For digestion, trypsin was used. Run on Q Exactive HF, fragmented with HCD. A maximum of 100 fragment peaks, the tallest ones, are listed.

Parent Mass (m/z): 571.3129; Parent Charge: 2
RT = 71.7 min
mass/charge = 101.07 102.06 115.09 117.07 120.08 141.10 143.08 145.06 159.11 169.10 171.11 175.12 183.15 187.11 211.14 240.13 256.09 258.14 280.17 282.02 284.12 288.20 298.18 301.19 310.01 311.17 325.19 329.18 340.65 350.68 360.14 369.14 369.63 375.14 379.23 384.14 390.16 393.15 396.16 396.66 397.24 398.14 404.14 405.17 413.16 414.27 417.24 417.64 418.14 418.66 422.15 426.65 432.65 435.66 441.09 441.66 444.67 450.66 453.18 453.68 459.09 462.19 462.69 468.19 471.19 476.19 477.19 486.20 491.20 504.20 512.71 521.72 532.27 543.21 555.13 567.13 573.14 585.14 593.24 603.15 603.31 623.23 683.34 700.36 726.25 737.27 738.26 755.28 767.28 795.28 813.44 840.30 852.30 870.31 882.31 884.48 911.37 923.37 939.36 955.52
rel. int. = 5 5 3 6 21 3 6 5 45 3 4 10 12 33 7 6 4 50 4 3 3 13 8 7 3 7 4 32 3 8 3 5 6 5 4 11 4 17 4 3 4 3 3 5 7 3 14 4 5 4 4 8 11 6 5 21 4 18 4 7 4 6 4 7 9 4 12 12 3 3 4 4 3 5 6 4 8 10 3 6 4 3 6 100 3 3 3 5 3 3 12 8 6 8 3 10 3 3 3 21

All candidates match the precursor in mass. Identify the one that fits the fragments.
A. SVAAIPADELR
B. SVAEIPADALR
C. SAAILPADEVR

A, namely SVAAIPADELR. Number of matched b and y ions: 13 for A, 6 for B and 1 for C.

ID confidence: very strong
Annotation: {"imm E": 102.06, "int AA-CO": 115.09, "int AA": 143.08, "a2": 159.11, "b2-H2O": 169.10, "int VA": 171.11, "y1": 175.12, "int IP-CO": 183.15, "b2": 187.11, "int IP": 211.14, "b3-H2O": 240.13, "b3": 258.14, "int PAD": 284.12, "y2": 288.20, "a4": 301.19, "b4-H2O": 311.17, "b4": 329.18, "y6++": 350.68, "int PADE": 413.16, "y3": 417.24, "y4": 532.27, "y5": 603.31, "y6-NH3": 683.34, "y6": 700.36, "y7": 813.44, "y8": 884.48, "y9": 955.52}